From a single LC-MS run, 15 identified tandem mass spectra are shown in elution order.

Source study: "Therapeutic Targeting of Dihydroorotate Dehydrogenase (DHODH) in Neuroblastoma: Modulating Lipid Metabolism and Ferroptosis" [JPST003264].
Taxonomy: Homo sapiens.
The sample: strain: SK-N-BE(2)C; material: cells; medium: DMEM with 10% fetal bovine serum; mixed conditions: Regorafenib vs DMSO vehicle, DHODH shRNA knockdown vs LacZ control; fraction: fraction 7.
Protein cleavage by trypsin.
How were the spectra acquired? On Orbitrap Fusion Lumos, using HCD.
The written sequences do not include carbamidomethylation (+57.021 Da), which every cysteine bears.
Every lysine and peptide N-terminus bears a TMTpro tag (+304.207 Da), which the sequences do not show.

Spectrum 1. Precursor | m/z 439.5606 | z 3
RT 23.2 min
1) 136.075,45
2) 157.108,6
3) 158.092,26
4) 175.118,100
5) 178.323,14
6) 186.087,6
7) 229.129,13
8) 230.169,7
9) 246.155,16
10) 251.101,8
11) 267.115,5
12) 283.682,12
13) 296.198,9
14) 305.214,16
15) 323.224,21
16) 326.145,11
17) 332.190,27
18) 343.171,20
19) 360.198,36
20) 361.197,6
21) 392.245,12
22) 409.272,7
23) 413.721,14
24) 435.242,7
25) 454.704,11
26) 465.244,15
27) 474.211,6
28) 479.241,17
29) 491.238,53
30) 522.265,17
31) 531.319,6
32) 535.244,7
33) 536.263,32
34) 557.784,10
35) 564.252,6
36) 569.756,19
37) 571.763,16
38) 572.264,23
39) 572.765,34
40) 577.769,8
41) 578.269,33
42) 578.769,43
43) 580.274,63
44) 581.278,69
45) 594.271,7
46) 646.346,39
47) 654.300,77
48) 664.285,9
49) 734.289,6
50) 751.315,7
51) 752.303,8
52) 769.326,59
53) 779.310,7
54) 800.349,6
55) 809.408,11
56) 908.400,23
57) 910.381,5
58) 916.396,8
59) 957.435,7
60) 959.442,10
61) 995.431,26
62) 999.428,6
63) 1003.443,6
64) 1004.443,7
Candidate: SRDYMNAR
Confidence in the match: near certain
Assigned peaks: 175.118 is y1; 654.300 is y5; 769.326 is y6; 491.238 is y4; 136.075 is imm(Y); 646.346 is b3-17; 360.198 is y3; 536.263 is b6^2+; 332.190 is b3^2+; 158.092 is y1-17; 908.400 is y7-17; 343.171 is y3-17; 479.241 is b5^2+; 305.214 is intact tag; 246.155 is y2; 413.721 is b4^2+; 229.129 is y2-17; 392.245 is b1; 809.408 is b4-17; 454.704 is y7-17^2+; 752.303 is y6-17; 751.315 is y6-18; 531.319 is b2-17; 474.211 is y4-17; 186.087 is internal-NA; 157.108 is y1-18

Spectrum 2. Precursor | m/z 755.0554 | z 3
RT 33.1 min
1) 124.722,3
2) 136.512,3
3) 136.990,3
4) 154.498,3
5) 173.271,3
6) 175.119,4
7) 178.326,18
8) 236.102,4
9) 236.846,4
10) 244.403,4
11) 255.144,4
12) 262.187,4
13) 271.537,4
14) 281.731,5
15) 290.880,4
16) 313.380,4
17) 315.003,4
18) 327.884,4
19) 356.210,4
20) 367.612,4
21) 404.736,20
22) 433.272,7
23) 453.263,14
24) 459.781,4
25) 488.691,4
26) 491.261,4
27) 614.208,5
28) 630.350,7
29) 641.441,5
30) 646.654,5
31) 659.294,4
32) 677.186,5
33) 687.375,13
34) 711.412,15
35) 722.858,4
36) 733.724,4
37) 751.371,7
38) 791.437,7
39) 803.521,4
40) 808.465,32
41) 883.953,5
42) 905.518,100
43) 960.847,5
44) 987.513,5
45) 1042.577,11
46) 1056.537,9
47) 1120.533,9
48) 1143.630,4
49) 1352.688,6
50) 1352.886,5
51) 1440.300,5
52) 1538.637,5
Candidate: QNM(+15.99)GPSGQTHPPPQTLPR
Confidence in the match: very likely
Assigned peaks: 905.518 is y8; 808.465 is y7; 404.736 is y7^2+; 711.412 is y6; 453.263 is y8^2+; 687.375 is b4-64; 1042.577 is y9; 1056.537 is b8-64; 1120.533 is b8; 630.350 is b3-64; 433.272 is b1; 751.371 is b4; 791.437 is y7-17; 1143.630 is y10; 356.210 is y6^2+; 733.724 is prec-64^3+; 255.144 is y2-17; 175.119 is y1

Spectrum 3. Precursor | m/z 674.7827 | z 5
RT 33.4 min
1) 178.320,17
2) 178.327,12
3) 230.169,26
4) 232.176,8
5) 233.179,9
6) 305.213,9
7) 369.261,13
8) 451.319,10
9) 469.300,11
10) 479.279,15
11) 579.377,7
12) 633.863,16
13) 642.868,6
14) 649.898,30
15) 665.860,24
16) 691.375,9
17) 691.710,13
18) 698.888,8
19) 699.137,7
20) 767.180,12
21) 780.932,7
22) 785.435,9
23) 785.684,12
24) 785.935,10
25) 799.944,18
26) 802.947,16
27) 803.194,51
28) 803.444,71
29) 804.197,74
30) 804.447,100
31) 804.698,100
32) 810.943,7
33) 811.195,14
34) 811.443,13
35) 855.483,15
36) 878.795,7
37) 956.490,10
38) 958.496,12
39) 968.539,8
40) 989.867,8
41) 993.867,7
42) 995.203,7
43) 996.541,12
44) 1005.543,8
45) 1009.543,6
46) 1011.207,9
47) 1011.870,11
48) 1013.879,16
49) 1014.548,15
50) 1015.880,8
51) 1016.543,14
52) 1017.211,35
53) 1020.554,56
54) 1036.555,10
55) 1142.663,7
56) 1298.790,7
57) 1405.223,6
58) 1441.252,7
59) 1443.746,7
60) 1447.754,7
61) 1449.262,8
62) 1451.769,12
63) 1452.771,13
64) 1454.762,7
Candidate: KAEGGGGGGRPGAPAAGDGKTEQK
Confidence in the match: very likely
Assigned peaks: 649.898 is y6^2+; 479.279 is b10^3+; 855.483 is y11^2+; 369.261 is b1^2+; 691.710 is b18^3+ M+1; 1451.769 is b23-17^2+; 469.300 is b3^2+; 1036.555 is b18^2+; 451.319 is y1; 305.213 is intact tag; 691.375 is b18^3+; 579.377 is y2; 1298.790 is y6

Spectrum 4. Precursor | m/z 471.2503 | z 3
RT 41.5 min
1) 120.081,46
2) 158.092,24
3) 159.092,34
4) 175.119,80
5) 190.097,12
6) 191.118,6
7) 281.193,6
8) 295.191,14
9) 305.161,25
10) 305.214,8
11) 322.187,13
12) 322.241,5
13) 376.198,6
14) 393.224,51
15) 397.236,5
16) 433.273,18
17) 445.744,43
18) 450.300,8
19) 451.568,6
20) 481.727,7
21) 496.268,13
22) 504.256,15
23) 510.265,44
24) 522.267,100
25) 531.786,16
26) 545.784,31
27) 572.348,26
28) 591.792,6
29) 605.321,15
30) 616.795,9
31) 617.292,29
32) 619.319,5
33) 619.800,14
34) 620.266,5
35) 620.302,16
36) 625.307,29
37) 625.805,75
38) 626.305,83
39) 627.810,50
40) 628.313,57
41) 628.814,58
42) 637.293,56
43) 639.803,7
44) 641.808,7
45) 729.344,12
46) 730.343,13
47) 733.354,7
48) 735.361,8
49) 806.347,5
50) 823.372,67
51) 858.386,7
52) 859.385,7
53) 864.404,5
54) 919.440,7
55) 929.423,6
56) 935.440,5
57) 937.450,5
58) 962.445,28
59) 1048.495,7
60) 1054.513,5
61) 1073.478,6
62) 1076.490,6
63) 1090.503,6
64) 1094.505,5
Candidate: QRWDEAFR
Confidence in the match: near certain
Assigned peaks: 522.267 is y4; 175.119 is y1; 823.372 is y6; 637.293 is y5; 393.224 is y3; 120.081 is imm(F); 510.265 is b5^2+; 445.744 is b4^2+; 159.092 is imm(W); 545.784 is b6^2+; 962.445 is y7-17; 572.348 is b2-17; 305.161 is y2-17; 158.092 is y1-17; 433.273 is b1; 504.256 is y4-18; 295.191 is b2^2+; 322.187 is y2; 305.214 is intact tag; 481.727 is y7-17^2+; 376.198 is y3-17; 806.347 is y6-17; 620.266 is y5-17; 619.319 is b7^2+

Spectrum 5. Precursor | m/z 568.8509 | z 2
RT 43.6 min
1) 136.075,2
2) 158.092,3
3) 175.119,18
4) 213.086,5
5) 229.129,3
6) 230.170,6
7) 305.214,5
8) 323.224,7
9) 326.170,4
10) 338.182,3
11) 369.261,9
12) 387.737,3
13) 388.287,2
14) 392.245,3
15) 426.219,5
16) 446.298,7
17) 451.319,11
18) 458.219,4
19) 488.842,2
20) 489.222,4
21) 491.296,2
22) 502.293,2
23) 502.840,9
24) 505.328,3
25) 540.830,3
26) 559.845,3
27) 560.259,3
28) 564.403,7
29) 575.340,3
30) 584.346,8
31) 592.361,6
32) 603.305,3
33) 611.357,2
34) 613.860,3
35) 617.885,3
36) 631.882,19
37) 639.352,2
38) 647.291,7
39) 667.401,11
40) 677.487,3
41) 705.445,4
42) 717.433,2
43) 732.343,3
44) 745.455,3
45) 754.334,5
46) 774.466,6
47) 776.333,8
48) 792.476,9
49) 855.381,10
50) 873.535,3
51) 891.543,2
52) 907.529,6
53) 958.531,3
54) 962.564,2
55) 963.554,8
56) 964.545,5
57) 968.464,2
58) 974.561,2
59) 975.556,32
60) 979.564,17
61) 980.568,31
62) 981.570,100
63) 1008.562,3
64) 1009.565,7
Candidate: SISISVAR
Confidence in the match: very likely
Assigned peaks: 175.119 is y1; 792.476 is b5; 592.361 is b3; 774.466 is b5-18; 305.214 is intact tag; 705.445 is b4; 229.129 is y2-17; 392.245 is b1; 559.845 is prec-18^2+; 745.455 is y7; 158.092 is y1-17; 505.328 is b2; 873.535 is b6-18; 891.543 is b6

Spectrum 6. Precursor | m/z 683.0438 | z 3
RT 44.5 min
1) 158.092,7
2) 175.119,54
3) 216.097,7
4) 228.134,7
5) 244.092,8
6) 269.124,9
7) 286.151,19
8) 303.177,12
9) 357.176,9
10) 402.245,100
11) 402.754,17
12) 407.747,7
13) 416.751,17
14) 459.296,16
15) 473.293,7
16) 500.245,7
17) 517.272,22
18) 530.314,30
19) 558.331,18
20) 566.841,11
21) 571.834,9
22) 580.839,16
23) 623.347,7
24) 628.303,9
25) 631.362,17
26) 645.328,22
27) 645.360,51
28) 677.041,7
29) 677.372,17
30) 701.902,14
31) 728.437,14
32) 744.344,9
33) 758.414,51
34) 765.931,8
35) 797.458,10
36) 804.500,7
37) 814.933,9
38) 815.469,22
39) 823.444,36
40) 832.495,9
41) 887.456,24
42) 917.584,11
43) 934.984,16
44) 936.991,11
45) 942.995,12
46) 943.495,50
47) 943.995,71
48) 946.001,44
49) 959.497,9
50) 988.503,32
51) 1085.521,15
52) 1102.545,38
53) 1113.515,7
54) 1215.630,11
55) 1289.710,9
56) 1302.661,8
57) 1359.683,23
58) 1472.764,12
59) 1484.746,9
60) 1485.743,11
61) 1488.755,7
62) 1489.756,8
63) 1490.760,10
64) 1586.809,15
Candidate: RNLGSINTELQDVQR
Confidence in the match: near certain
Assigned peaks: 402.245 is y3; 175.119 is y1; 645.360 is b9^2+; 758.414 is y6; 1102.545 is y9; 823.444 is b12^2+; 988.503 is y8; 530.314 is b7^2+; 887.456 is y7; 1359.683 is y12; 815.469 is b5-17; 517.272 is y4; 645.328 is y5; 286.151 is y2-17; 558.331 is b2-17; 416.751 is b5^2+; 677.372 is prec-17^3+; 580.839 is b8^2+; 1085.521 is y9-17; 1586.809 is y14; 728.437 is b4-17; 701.902 is b10^2+; 1472.764 is y13; 303.177 is y2; 1215.630 is y10; 357.176 is internal-LQD; 832.495 is b5; 628.303 is y5-17; 1289.710 is b9; 814.933 is b12-17^2+; 571.834 is b8-18^2+; 1302.661 is y11; 765.931 is b11^2+; 244.092 is internal-QD; 228.134 is internal-NL; 407.747 is b5-18^2+; 473.293 is b6^2+; 216.097 is internal-NT; 500.245 is y4-17; 158.092 is y1-17; 804.500 is a5; 677.041 is prec-18^3+

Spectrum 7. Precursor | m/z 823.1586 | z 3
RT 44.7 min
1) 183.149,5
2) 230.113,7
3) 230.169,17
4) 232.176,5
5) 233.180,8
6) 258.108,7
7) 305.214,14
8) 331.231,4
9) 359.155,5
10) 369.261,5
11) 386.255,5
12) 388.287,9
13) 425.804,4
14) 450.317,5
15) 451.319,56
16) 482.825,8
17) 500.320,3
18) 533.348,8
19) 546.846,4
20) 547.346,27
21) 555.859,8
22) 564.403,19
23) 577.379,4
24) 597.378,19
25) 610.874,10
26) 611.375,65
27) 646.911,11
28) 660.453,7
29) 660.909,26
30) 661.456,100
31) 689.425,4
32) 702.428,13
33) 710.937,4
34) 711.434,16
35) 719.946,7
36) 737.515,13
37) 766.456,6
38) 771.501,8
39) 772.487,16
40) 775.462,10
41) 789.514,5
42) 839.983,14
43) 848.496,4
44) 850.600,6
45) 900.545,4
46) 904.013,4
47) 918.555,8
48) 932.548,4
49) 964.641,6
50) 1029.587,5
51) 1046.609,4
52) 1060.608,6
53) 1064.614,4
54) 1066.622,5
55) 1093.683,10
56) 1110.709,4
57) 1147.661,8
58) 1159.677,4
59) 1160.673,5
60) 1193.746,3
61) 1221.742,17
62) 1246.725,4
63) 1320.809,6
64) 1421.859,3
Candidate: KLNEQVTQEQPLK
Confidence in the match: near certain
Assigned peaks: 661.456 is y3; 611.375 is b5^2+; 451.319 is y1; 547.346 is b4^2+; 660.909 is b6^2+; 564.403 is y2; 1221.742 is b5; 711.434 is b7^2+; 772.487 is y4-17; 839.983 is b9^2+; 305.214 is intact tag; 737.515 is b1; 702.428 is b7-18^2+; 1093.683 is b4; 775.462 is b8^2+; 482.825 is b3^2+; 1147.661 is y7; 918.555 is y5; 771.501 is y4-18; 230.113 is internal-TQ; 258.108 is internal-EQ; 964.641 is b3; 1320.809 is b6; 850.600 is b2; 766.456 is b8-18^2+; 369.261 is b1^2+; 789.514 is y4; 1029.587 is y6-17; 359.155 is internal-TQE; 904.013 is b10^2+; 1046.609 is y6; 425.804 is b2^2+; 1246.725 is y8; 900.545 is y5-18; 331.231 is y3^2+; 1421.859 is b7; 1193.746 is a5

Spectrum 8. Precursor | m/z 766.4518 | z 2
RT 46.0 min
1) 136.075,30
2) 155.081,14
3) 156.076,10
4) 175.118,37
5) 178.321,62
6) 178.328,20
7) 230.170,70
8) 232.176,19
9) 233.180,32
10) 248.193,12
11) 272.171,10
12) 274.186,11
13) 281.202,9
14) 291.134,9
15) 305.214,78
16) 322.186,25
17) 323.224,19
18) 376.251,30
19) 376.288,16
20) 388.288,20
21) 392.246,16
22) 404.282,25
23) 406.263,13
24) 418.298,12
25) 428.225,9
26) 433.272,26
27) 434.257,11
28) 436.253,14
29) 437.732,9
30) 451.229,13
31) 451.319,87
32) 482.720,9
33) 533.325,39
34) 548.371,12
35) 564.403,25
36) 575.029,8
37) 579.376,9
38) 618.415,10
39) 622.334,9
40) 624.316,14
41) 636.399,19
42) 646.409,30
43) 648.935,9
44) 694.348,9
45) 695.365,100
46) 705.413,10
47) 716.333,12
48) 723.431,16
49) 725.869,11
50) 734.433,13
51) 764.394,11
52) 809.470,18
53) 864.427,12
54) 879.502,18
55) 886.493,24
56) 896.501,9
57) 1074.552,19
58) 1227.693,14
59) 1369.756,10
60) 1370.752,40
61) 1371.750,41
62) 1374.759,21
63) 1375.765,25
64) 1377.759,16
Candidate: VEIYSGQK
Confidence in the match: near certain
Assigned peaks: 451.319 is y1; 305.214 is intact tag; 533.325 is b2; 136.075 is imm(Y); 646.409 is b3; 404.282 is b1; 886.493 is y5; 636.399 is y3; 809.470 is b4; 723.431 is y4; 376.288 is a1; 705.413 is y4-18; 618.415 is a3; 896.501 is b5; 579.376 is y2

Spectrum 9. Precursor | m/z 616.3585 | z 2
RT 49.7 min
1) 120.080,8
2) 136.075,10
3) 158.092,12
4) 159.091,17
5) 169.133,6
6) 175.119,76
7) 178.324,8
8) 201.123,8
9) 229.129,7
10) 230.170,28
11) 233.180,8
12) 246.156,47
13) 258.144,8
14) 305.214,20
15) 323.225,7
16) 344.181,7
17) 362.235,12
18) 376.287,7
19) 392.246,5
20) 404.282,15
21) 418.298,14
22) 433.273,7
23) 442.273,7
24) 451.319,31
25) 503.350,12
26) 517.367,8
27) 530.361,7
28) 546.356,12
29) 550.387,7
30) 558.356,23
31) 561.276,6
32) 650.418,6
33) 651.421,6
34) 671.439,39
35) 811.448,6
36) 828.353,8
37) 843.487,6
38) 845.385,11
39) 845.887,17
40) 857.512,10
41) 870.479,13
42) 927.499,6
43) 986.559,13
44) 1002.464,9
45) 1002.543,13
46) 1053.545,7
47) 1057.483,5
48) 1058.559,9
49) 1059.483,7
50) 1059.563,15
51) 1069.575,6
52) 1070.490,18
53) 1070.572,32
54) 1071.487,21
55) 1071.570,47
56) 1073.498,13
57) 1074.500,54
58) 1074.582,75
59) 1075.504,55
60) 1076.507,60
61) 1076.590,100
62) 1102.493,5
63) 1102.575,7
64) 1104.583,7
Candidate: GPVLWEAR
Confidence in the match: near certain
Assigned peaks: 175.119 is y1; 246.156 is y2; 671.439 is b4; 558.356 is b3; 305.214 is intact tag; 159.091 is imm(W); 870.479 is y7; 986.559 is b6; 158.092 is y1-17; 362.235 is b1; 857.512 is b5; 530.361 is a3; 229.129 is y2-17; 561.276 is y4

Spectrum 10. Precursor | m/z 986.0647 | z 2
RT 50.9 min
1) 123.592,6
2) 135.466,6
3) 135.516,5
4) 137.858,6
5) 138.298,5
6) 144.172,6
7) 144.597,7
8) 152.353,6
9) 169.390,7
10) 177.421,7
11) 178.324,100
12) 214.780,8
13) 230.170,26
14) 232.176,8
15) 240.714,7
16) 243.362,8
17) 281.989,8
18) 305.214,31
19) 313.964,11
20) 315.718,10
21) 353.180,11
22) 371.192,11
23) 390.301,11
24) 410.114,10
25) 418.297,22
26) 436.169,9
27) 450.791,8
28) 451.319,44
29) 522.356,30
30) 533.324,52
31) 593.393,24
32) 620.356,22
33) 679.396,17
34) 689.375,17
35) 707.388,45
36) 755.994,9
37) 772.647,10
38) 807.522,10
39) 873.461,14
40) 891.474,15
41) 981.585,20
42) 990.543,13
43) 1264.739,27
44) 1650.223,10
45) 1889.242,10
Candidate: LDSSPSVSSTLAAK
Confidence in the match: near certain
Assigned peaks: 533.324 is b2; 707.388 is b4; 451.319 is y1; 305.214 is intact tag; 522.356 is y2; 1264.739 is y10; 593.393 is y3; 620.356 is b3; 418.297 is b1; 981.585 is y7; 689.375 is b4-18; 679.396 is a4; 891.474 is b6; 873.461 is b6-18; 990.543 is b7; 390.301 is a1; 371.192 is internal-SPSV; 807.522 is y5

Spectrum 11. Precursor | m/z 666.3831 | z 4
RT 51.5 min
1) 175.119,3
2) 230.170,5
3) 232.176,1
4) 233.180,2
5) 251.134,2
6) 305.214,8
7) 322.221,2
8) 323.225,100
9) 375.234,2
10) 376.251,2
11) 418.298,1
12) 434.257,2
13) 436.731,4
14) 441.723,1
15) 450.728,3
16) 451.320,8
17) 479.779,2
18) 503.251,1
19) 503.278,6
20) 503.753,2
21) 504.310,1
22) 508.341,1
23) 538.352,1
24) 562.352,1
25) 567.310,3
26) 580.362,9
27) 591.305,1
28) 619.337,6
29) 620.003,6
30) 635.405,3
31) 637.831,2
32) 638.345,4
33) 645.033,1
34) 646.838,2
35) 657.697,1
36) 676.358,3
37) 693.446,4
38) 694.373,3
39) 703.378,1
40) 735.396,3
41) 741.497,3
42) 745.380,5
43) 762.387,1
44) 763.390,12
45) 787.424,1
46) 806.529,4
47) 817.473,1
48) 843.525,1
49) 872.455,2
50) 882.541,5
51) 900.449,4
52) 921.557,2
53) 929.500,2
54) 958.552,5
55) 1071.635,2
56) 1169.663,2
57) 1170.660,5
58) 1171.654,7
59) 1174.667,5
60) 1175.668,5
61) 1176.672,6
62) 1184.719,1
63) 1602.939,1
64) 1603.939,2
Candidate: HALDAHQQSIPAVLEIPSK
Confidence in the match: very likely
Assigned peaks: 451.320 is y1; 305.214 is intact tag; 694.373 is b10-18^2+; 635.405 is y3; 637.831 is b9-18^2+; 646.838 is b9^2+; 787.424 is b12^2+; 703.378 is b10^2+; 538.352 is y2

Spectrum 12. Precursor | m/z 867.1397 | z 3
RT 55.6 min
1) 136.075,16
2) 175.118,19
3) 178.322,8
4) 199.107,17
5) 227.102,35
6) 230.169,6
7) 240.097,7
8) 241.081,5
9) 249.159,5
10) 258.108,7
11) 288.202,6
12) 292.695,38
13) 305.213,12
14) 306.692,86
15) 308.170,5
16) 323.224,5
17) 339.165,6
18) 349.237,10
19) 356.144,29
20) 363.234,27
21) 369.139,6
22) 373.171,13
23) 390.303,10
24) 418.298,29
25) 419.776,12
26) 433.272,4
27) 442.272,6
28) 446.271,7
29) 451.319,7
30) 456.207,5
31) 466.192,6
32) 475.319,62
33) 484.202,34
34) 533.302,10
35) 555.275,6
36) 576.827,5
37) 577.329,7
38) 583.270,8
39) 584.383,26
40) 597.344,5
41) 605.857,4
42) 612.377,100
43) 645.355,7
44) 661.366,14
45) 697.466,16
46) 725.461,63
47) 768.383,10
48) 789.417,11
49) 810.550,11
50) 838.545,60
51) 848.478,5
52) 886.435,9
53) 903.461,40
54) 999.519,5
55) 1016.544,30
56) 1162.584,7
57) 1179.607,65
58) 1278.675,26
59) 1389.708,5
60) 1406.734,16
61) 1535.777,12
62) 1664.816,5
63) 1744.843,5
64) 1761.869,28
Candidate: IGHLLPEEQVYLNQQSGTIR
Confidence in the match: near certain
Assigned peaks: 612.377 is b3; 306.692 is b3^2+; 1179.607 is y10; 725.461 is b4; 475.319 is b2; 838.545 is b5; 903.461 is y8; 227.102 is internal-PE; 484.202 is internal-PEEQ; 1016.544 is y9; 356.144 is internal-PEE; 418.298 is b1; 1761.869 is y15; 363.234 is b4^2+; 584.383 is a3; 1278.675 is y11; 175.118 is y1; 199.107 is internal-PE-28; 697.466 is a4; 136.075 is imm(Y); 1406.734 is y12; 661.366 is y6; 1535.777 is y13; 419.776 is b5^2+; 305.213 is intact tag; 789.417 is y7; 810.550 is a5; 390.303 is a1; 533.302 is y5; 886.435 is y8-17; 583.270 is internal-PEEQV; 258.108 is internal-EQ; 446.271 is y4; 1162.584 is y10-17; 240.097 is internal-EQ-18; 288.202 is y2; 597.344 is b8^2+; 1389.708 is y12-17; 1744.843 is y15-17; 1664.816 is y14; 308.170 is internal-GHL; 999.519 is y9-17

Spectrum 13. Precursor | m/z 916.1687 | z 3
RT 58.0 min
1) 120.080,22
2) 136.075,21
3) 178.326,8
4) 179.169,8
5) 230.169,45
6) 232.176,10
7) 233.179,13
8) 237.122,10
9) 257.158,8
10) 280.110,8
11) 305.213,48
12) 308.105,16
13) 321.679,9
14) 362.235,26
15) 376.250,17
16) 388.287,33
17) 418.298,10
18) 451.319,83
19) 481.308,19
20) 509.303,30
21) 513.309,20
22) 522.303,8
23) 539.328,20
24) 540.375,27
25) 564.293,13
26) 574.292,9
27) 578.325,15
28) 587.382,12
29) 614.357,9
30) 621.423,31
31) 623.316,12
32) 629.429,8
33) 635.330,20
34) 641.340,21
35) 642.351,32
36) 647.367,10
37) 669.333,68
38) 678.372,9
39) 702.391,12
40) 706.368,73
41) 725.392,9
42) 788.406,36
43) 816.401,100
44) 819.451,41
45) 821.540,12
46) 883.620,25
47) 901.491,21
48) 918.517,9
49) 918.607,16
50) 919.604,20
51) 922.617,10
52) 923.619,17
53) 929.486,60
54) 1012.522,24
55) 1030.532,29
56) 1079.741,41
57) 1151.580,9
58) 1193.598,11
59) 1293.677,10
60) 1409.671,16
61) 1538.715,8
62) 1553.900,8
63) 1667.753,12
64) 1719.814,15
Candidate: GFCFITYTDEEPVKK
Confidence in the match: near certain
Assigned peaks: 816.401 is b4; 451.319 is y1; 669.333 is b3; 929.486 is b5; 305.213 is intact tag; 1079.741 is y4; 788.406 is a4; 509.303 is b2; 1030.532 is b6; 540.375 is y4^2+; 362.235 is b1; 883.620 is y2; 1012.522 is b6-18; 120.080 is imm(F); 136.075 is imm(Y); 901.491 is a5; 641.340 is a3; 481.308 is a2; 308.105 is internal-FC; 1409.671 is b9; 1667.753 is b11; 1193.598 is b7; 280.110 is internal-FC-28; 629.429 is internal-PVK; 1553.900 is y8; 1538.715 is b10
Probable second peptide in the scan: SGDAAIVEM(+15.99)VPGKPM(+15.99)CVESFSQYPPLGR/4 at m/z 916.47, with 539.328 is y5; 564.293 is b3; 635.330 is b4; 702.391 is y6; 706.368 is b5; 819.451 is b6; 918.517 is b7; 1151.580 is y10

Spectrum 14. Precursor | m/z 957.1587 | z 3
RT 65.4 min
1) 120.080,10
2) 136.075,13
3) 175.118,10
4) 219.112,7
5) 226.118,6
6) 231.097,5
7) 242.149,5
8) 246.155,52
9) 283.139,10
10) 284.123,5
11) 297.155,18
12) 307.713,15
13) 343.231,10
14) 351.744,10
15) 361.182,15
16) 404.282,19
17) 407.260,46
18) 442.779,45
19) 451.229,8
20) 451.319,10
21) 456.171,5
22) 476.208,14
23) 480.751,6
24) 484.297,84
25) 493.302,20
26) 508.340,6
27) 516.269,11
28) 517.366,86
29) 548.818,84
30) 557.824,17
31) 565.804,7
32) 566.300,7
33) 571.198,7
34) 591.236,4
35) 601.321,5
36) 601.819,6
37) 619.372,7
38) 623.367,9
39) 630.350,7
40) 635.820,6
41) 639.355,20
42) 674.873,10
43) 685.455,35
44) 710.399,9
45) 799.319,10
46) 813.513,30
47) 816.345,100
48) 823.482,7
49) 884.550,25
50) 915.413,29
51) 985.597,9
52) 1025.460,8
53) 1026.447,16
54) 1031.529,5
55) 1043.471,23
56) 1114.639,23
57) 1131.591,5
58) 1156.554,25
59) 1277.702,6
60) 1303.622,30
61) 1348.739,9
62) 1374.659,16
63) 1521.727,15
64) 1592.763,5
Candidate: VLPAQATEYAFAFIQVPQDDDAR
Confidence in the match: near certain
Assigned peaks: 816.345 is y7; 517.366 is b2; 246.155 is y2; 685.455 is b4; 813.513 is b5; 1303.622 is y11; 915.413 is y8; 1156.554 is y10; 884.550 is b6; 1114.639 is b8; 1043.471 is y9; 404.282 is b1; 297.155 is internal-PAQ; 1374.659 is y12; 1026.447 is y9-17; 361.182 is y3; 1521.727 is y13; 476.208 is y4; 136.075 is imm(Y); 175.118 is y1; 120.080 is imm(F); 799.319 is y7-17; 985.597 is b7; 1348.739 is b10; 1025.460 is y9-18; 571.198 is internal-PQDDD; 219.112 is internal-AF; 1277.702 is b9; 226.118 is internal-PQ; 242.149 is internal-IQ; 456.171 is internal-PQDD; 1592.763 is y14; 231.097 is internal-TE; 591.236 is y5
Probable second peptide in the scan: SINPDEAVAYGAAVQAAILSGDK/3 at m/z 956.86, with 451.319 is y1; 619.372 is b3; 623.367 is y3; 710.399 is y4; 823.482 is y5; 1031.529 is b7

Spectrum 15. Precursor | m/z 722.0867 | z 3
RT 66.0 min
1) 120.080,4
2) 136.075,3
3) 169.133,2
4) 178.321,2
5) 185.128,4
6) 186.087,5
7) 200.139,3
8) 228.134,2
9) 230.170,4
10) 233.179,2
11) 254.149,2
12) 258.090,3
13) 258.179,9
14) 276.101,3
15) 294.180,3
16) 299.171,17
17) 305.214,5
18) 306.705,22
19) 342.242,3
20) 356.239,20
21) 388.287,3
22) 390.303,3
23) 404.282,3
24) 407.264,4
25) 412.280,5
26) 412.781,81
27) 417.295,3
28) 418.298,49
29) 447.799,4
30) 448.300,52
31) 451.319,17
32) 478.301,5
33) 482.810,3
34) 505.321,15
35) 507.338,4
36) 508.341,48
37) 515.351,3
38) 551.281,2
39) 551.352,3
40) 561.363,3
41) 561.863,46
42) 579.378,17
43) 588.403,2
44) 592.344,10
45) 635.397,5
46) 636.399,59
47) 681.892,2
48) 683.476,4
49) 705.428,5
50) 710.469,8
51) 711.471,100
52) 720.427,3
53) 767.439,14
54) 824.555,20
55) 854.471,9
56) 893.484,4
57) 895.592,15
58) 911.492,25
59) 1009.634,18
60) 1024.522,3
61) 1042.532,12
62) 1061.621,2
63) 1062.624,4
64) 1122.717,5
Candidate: LPPVLANLMGSMGAGK
Confidence in the match: near certain
Assigned peaks: 711.471 is b4; 636.399 is y4; 418.298 is b1; 508.341 is y2; 911.492 is y7; 824.555 is b5; 1009.634 is b7; 451.319 is y1; 579.378 is y3; 299.171 is internal-LAN; 895.592 is b6; 767.439 is y5; 1042.532 is y8; 592.344 is internal-PPVLAN; 854.471 is y6; 305.214 is intact tag; 1122.717 is b8; 478.301 is internal-PPVLA; 186.087 is internal-AN; 407.264 is internal-PPVL; 893.484 is y7-18; 185.128 is internal-LA; 683.476 is a4; 390.303 is a1; 515.351 is b2; 258.090 is internal-MGS-18; 1024.522 is y8-18; 294.180 is internal-PPV; 276.101 is internal-MGS; 200.139 is internal-NL-28; 228.134 is internal-NL